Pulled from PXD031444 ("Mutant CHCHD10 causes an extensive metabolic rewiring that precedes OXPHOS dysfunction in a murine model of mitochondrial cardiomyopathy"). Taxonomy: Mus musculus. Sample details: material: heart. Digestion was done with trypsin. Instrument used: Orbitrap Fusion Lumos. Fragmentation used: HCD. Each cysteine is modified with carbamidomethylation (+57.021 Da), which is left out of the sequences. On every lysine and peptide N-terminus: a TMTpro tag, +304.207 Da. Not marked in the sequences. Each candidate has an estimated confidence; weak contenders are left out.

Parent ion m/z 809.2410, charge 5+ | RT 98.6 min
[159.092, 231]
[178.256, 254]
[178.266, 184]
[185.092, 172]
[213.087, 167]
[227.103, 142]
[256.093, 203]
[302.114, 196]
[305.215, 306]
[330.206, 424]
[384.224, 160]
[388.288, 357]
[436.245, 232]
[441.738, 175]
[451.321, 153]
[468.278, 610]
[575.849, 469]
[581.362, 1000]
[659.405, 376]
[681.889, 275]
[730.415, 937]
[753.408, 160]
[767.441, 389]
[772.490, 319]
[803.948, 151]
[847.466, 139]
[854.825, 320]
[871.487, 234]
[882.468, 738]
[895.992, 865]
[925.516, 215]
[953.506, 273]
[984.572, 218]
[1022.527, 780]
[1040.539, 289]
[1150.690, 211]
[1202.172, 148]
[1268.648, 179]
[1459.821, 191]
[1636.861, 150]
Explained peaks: y(1) +K at 451.321, y(7) at 1150.690, y(7)²⁺ at 575.849, y(9)²⁺ +PD at 681.889, y(10) +P at 1459.821, y(10)²⁺ at 730.415, y(11)²⁺ +F at 803.948, y(12)²⁺ +S at 847.466, y(13)²⁺ +P at 895.992, y(17)³⁺ at 854.825, y(19)³⁺ +PD at 925.516, b(1) +Y at 468.278, b(2) +L at 581.362, b(3) +W at 767.441, b(4) +D at 882.468, b(5) +A at 953.506, b(6) +S at 1040.539, b(8) +VE at 1268.648, b(6)-H2O at 1022.527, PS internal at 185.092, PD internal at 213.087, EP internal at 227.103, WD internal at 302.114, PEK internal at 659.405, PEKI internal at 772.490, PDPEK internal at 871.487, PDPEKI internal at 984.572, immonium W at 159.092, tag ion at 305.215
Likeliest peptide: YLWDASVEPDPEKIPSFPPDLGFPERK - near certain, 99%
Modifications: only the fixed ones | Chemical formula: C171[13C]21H288N36[15N]6O52 | Calculated mass: 4041.1709 Da | Precursor error: -0.6 ppm | Bonds covered: 15 of 26 | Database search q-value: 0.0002 | From protein: NADH dehydrogenase [ubiquinone] 1 beta subcomplex subunit 7 (Ndufb7, Q9CR61) | Taxon: Mus musculus | Observed mass: 4041.169 Da | Order taken from the database: V7-E8, P9-D10, P11-I14, P19-D20, L21-R26